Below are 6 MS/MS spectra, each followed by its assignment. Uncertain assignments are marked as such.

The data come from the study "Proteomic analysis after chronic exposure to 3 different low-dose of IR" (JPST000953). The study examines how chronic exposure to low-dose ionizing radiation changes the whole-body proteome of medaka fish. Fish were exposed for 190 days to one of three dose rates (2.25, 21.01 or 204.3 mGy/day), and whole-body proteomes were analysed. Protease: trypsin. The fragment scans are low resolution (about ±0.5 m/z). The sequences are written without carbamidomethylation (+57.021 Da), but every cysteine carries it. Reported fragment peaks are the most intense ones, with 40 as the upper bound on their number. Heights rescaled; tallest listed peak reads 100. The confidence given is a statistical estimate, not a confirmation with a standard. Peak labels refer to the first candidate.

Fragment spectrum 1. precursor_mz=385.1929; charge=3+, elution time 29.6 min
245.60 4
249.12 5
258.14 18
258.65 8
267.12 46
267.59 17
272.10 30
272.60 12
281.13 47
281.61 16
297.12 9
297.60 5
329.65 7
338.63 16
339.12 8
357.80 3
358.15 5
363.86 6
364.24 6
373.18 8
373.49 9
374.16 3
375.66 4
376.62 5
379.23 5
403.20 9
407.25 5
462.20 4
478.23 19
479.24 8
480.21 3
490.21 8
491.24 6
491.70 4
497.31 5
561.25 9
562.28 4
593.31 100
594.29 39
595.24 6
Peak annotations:
407.25 y3
478.23 y4
593.31 y5
297.12 y5++
403.20 b3
490.21 b4
561.25 b5
281.13 b5++
338.63 b6++
272.10 b5-H2O++
479.24 y4 iso1
562.28 b5 iso1
594.29 y5 iso1
Assignment: VRM(+15.99)SADAM(+15.99)LK - 0.95

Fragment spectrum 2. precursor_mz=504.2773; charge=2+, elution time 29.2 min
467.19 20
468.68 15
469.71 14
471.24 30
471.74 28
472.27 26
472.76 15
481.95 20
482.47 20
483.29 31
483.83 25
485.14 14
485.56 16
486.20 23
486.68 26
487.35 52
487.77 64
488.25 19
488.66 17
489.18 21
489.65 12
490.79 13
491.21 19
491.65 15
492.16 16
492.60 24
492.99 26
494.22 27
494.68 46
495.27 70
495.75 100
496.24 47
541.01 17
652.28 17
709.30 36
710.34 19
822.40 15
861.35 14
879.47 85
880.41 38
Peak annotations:
652.28 y6
709.30 y7
822.40 y8
879.47 y9
861.35 b9
467.19 y4-NH3
495.27 precursor-H2O++
710.34 y7 iso1
880.41 y9 iso1
Assignment: KGIGPAYSSK - 0.99

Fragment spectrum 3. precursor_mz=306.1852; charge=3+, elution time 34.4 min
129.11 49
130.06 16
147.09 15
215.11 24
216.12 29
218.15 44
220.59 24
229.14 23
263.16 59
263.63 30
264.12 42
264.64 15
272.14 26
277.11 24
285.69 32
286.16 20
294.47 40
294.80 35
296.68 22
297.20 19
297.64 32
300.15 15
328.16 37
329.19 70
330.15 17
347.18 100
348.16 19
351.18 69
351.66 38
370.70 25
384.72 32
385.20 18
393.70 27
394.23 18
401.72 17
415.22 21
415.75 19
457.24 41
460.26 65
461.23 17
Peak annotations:
147.09 y1
218.15 y2
347.18 y3
460.26 y4
294.80 y5++
351.18 y6++
415.22 y7++
216.12 b2
329.19 b3
457.24 b4
229.14 b4++
285.69 b5++
129.11 y1-H2O
461.23 y4 iso1
Assignment: SKIQLEAK - 0.99

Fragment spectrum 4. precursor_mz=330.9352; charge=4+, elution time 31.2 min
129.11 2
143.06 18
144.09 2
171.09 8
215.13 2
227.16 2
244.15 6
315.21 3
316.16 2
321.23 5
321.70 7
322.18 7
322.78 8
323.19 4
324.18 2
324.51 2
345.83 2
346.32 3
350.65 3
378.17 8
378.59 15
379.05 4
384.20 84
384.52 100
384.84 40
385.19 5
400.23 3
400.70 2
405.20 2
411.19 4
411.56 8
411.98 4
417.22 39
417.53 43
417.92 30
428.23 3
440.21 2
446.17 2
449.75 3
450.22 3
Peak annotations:
244.15 y2
315.21 y3
428.23 y4
400.23 y7++
449.75 y8++
384.52 y10+++
417.53 y11+++
171.09 b2
143.06 a2
378.59 y10-H2O+++ or y10-NH3+++
411.56 y11-H2O+++ or y11-NH3+++
Assignment: AVDHVNKEIAPK - 0.99

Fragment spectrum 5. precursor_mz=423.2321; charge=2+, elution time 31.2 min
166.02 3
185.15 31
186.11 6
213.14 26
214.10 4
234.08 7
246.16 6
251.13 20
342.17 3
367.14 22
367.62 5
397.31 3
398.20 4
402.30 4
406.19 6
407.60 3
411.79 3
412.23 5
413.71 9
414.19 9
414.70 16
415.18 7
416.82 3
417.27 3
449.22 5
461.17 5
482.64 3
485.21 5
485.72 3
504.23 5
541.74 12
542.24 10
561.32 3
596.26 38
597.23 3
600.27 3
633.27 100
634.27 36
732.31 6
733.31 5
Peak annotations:
246.16 y2
504.23 y4
633.27 y5
732.31 y6
367.14 y6++
213.14 b2
342.17 b3
600.27 b5
185.15 a2
414.19 precursor-H2O++
634.27 y5 iso1
Assignment: LVEEEVK - 0.55

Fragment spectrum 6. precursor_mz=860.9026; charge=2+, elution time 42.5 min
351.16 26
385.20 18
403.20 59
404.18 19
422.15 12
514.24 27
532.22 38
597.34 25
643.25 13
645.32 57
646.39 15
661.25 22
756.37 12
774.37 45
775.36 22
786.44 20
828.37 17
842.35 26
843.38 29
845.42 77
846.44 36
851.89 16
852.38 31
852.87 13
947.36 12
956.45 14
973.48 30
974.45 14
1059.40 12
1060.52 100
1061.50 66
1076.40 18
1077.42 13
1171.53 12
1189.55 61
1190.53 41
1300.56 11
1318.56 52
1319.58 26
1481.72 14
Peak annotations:
645.32 y6
774.37 y7
845.42 y8
973.48 y9
1060.52 y10
1189.55 y11
1318.56 y12
1481.72 y13
661.25 b5
947.36 b8
1076.40 b9
756.37 y7-H2O
828.37 y8-NH3
956.45 y9-NH3
643.25 b5-H2O
1059.40 b9-NH3
385.20 b3-H2O or y4-H2O
403.20 y4 or b3
514.24 b4-H2O or y5-H2O
532.22 y5 or b4
1171.53 b10-H2O or y11-H2O
1300.56 b11-H2O or y12-H2O
851.89 precursor-H2O++
646.39 y6 iso1
775.36 y7 iso1
846.44 y8 iso1
974.45 y9 iso1
1061.50 y10 iso1
1077.42 b9 iso1
1190.53 y11 iso1
1319.58 y12 iso1
Assignment: (-17.03)-QKYEESQAELEGAQK - 0.99